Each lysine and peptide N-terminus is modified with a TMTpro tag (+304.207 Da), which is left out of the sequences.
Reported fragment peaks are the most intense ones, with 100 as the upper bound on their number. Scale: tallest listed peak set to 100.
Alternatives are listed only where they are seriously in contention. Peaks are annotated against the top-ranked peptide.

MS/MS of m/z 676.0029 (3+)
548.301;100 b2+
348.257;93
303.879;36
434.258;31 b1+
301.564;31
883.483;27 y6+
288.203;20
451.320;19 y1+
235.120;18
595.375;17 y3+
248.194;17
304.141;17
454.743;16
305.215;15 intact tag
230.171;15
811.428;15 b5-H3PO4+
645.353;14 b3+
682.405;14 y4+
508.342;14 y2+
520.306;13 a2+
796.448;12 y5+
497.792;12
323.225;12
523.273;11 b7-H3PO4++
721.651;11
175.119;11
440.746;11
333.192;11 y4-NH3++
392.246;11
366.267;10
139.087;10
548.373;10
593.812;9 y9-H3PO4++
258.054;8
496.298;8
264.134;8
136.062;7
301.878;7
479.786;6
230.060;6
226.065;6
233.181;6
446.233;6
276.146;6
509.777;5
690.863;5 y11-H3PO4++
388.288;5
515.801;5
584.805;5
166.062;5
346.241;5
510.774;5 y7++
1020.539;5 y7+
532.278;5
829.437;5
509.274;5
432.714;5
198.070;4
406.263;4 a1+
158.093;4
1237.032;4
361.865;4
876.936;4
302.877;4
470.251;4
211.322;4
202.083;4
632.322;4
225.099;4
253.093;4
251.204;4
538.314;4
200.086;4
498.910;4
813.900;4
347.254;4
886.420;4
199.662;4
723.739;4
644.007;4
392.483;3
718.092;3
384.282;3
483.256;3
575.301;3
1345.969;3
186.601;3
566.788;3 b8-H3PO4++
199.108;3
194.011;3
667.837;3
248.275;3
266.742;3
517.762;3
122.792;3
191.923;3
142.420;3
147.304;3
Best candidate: ENPPS(ph)PHSNSSGK - 0.99
PTMs: phosphorylation on S5
Calculated mass: 2024.9814 Da
Cleavages seen: 10 of 12
Order taken from the database: P4-P6

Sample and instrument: Origin (species): Mus musculus. Sample details: material: brain. Proteins were cut into peptides with trypsin. The spectra come from Q Exactive HF, and fragmentation was by HCD.